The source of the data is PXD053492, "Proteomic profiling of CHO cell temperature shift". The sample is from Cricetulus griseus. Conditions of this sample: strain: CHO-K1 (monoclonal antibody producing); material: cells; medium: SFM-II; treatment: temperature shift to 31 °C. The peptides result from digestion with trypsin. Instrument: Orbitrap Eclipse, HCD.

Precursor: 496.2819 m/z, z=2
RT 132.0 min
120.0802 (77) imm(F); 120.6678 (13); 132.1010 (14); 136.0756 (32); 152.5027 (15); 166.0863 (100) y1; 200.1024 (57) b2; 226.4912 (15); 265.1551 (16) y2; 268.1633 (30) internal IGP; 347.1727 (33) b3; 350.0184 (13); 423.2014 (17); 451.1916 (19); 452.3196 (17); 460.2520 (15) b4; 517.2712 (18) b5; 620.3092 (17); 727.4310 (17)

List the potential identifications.
AQFIGPLVF - very high, 99%

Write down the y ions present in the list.
y1 and y2.